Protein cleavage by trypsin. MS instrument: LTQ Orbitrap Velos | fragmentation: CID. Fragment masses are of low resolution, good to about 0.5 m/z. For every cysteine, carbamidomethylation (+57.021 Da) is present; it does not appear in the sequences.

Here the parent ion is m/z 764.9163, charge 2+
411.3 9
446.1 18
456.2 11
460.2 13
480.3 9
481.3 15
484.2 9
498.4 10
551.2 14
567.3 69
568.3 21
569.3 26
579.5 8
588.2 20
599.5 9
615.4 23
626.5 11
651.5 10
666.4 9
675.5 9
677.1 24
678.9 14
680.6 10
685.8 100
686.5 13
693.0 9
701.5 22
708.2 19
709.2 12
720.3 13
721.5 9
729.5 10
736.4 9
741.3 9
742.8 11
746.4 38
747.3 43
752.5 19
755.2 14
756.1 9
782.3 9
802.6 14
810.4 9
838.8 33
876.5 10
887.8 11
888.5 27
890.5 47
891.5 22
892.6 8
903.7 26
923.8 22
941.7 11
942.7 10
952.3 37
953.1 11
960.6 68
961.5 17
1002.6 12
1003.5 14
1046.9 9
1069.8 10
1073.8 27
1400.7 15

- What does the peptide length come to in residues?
  Residue count: 15.

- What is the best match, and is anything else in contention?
  ASPAELGTTLQEALK (confident)

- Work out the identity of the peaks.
  - b5+, 456.2
- y4+, 460.2
- b6-H2O+, 551.2
- b6+, 569.3
- y5+, 588.2
- b7+, 626.5
- y13++, 685.8
- y6+, 701.5
- y14++, 729.5
- y7+, 802.6
- b9-H2O+, 810.4
- y8+, 903.7
- b10+, 941.7
- y9+, 960.6
- y9+ isotope, 961.5
- b11+, 1069.8
- y10+, 1073.8

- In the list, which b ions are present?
  b5, b6, b7, b10 and b11.

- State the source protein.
  Succinate--CoA ligase [ADP-forming] subunit alpha (sucD, Q1D6I8), residues 278 to 292.

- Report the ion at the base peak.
  Assignment for m/z 685.8: y13++, i.e. the last 13 residues (PAELGTTLQEALK), charge 2+.